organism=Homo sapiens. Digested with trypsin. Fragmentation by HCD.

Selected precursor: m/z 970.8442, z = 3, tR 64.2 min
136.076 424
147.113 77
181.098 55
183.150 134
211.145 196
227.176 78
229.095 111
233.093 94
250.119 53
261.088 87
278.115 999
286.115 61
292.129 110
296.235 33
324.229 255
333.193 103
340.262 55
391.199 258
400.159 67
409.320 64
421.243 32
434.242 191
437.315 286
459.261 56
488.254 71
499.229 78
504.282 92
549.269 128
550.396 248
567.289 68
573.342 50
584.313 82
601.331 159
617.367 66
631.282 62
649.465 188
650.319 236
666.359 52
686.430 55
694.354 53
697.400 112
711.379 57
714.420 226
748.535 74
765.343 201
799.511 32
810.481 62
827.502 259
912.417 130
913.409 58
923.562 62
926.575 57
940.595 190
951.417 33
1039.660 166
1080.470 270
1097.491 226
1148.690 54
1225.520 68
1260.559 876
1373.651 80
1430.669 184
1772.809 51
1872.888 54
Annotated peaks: {"136.076": "Imm-Y", "147.113": "y1", "183.150": "internal-LP-28", "211.145": "internal-LP", "227.176": "internal-II", "229.095": "internal-NN", "250.119": "a2", "261.088": "b2-17", "278.115": "b2", "286.115": "internal-NNG", "292.129": "internal-YQ", "324.229": "internal-LPI", "333.193": "y2", "340.262": "internal-IIL", "391.199": "b3", "400.159": "internal-NNNG", "434.242": "y3", "437.315": "internal-LPII", "488.254": "b4", "549.269": "y4", "550.396": "internal-PIILL", "573.342": "a5", "584.313": "b5-17", "601.331": "b5", "649.465": "internal-PIILLV", "650.319": "y5", "686.430": "a6", "697.400": "b6-17", "714.420": "b6", "765.343": "y6", "799.511": "a7", "810.481": "b7-17", "827.502": "b7", "912.417": "y7", "923.562": "b8-17", "940.595": "b8", "951.417": "y8-18", "1039.660": "b9", "1080.470": "y9-17", "1097.491": "y9", "1260.559": "y10", "1373.651": "y11", "1430.669": "y12", "1772.809": "y15"}
Hits:
* YNLPIILLVVNNNGIYQGFDTDTWK (firm)
Formula: C136H204N32O39
Theoretical neutral mass: 2909.4963 Da
Mass error: +5.0 ppm
Share of listed intensity explained: 87%
Taxon: Homo sapiens
Precursor neutral mass: 2909.511 Da